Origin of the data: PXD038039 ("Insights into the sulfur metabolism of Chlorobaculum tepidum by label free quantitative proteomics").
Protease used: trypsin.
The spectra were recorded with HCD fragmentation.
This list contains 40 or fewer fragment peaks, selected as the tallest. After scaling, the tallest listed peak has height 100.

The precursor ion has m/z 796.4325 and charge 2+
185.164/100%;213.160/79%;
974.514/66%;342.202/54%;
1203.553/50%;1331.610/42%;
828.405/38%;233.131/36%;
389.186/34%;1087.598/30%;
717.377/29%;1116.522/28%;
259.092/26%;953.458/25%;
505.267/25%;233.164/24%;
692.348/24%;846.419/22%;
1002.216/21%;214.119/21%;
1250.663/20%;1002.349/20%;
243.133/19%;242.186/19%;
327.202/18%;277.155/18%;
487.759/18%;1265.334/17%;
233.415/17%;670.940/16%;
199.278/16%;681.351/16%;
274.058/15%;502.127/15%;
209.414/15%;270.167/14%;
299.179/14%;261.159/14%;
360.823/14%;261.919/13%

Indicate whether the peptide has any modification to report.
No.

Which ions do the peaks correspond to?
y6: 717.377
y7: 846.419
y8: 974.514
y8^2: 487.759
y9: 1087.598
y10: 1250.663
b2: 213.160
b3: 342.202
b4: 505.267
y2-H2O: 242.186
y7-H2O: 828.405
y11-H2O^2: 681.351
a2: 185.164
internal IE: 243.133
internal EE: 259.092
internal YI: 277.155

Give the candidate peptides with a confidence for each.
VIEYIKEEAEQIK [very strong, 99%]

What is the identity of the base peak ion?
For m/z 185.164, the assignment is a2: the first 2 residues (VI), charge 1+, minus CO.

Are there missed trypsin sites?
The count is 1, after K6.

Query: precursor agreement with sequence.
By calculation the m/z is 796.4325, which means an error of 0.0 ppm.